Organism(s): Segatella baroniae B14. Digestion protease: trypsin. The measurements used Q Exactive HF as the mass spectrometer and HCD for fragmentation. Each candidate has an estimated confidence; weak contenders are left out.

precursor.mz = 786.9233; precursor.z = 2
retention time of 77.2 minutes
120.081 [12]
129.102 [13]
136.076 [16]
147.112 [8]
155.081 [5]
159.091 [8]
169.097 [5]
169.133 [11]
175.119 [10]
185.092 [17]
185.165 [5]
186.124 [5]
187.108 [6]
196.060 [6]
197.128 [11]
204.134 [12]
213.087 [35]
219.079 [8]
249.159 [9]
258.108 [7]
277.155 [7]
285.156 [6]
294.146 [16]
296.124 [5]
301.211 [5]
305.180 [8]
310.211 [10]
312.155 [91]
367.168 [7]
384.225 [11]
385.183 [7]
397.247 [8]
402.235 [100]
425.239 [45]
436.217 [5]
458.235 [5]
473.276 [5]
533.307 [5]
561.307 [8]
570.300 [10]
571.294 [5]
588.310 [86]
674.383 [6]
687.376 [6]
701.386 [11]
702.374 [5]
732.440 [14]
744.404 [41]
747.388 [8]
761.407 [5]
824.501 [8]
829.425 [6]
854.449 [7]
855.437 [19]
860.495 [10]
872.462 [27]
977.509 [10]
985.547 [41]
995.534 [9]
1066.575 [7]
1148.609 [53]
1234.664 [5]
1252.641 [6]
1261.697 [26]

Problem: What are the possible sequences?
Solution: DPVLYIQGVWPTGK
How sure: 0.99
Close rivals: none found

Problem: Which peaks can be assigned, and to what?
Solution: 129.102: y1-H2O | 136.076: imm Y | 147.112: y1 | 159.091: imm W | 169.133: internal-PV-CO | 185.092: a2 | 186.124: y2-H2O | 187.108: y2-NH3 | 197.128: internal-PV | 204.134: y2 | 213.087: b2 | 249.159: internal-LY-CO | 277.155: internal-LY | 285.156: internal-QGV | 294.146: b3-H2O | 305.180: y3 | 310.211: internal-PVL | 312.155: b3 | 384.225: y4-H2O | 397.247: a4 | 402.235: y4 | 425.239: b4 | 473.276: internal-PVLY | 687.376: y6 | 701.386: b6 | 744.404: y7 | 854.449: y8-H2O | 855.437: y8-NH3 | 872.462: y8 | 1148.609: y10 | 1261.697: y11

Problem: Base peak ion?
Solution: The peak at m/z 402.235 is assigned to y4, which represents the last 4 residues (PTGK), charge 1+.

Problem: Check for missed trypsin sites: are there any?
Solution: None were missed.